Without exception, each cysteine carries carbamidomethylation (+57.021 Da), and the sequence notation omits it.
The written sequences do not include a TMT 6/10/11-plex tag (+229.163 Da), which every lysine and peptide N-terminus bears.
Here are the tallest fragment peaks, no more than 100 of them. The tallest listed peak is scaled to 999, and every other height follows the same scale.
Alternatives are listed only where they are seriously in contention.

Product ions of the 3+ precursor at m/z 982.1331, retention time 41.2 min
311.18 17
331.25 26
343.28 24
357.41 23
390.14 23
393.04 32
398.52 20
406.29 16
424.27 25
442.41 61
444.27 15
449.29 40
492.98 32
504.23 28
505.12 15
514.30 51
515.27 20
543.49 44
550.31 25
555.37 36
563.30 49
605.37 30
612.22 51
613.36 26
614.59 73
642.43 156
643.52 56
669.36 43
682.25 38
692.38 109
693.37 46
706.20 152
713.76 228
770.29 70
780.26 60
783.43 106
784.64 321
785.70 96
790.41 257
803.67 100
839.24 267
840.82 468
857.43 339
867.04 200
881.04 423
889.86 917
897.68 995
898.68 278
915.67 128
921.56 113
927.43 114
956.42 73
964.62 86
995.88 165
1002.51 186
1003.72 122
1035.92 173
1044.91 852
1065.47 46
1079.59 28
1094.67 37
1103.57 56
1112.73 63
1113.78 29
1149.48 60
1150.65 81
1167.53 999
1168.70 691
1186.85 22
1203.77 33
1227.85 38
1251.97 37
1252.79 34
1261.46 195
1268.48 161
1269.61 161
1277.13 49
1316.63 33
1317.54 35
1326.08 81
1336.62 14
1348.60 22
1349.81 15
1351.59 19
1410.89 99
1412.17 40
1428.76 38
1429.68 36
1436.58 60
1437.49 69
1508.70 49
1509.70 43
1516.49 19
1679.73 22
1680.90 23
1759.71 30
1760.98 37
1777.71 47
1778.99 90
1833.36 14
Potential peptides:
* IVTVAAISQDS(ph)NPATPNVSTNMEEF: 95%
Chemical formula: C120[13C]4H200N30[15N]O47PS; Theoretical neutral mass: 2943.3776 Da; Error: -0.0 ppm; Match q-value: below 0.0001; Organism: Homo sapiens; Measured neutral mass: 2943.377 Da
Explained peaks:
  343.28 b1
  424.27 y3
  442.41 b2
  543.49 b3
  555.37 y4
  642.43 b4
  643.52 b4 M+1
  669.36 y5
  706.20 b12-H3PO4²⁺
  770.29 y6
  784.64 b6
  785.70 b6 M+1
  790.41 b14-H3PO4²⁺
  803.67 b13²⁺
  839.24 b14²⁺
  840.82 b15-H3PO4²⁺
  857.43 y7
  889.86 b15²⁺
  897.68 b7
  898.68 b7 M+1
  956.42 y8
  995.88 b18-H3PO4²⁺
  1044.91 b18²⁺
  1094.67 b9-H2O
  1112.73 b9
  1113.78 b9 M+1
  1149.48 y10-H2O
  1150.65 y10-NH3
  1167.53 y10
  1168.70 y10 M+1
  1186.85 b21-H2O²⁺
  1227.85 b10
  1261.46 b22²⁺
  1268.48 y11
  1269.61 y11 M+1
  1326.08 b23²⁺
  1410.89 b12-H3PO4
  1436.58 y13
  1508.70 b12
  1509.70 b12 M+1
  1760.98 b15-NH3

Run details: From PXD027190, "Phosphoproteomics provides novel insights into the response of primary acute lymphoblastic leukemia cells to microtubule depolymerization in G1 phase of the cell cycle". The sample comes from Homo sapiens. Recorded for this sample: strain: ALL-5 primary acute lymphoblastic leukemia cells; material: cells (G1 phase, elutriated); health: acute lymphoblastic leukemia; medium: Iscove's Modified Dulbecco's Medium with supplements; extract: phosphopeptide enriched (TiO2 and Fe-NTA). Peptides were produced with trypsin as the protease. The measurements were made on Orbitrap Fusion Lumos. Low-resolution MS/MS; allow 0.5 m/z on fragment masses.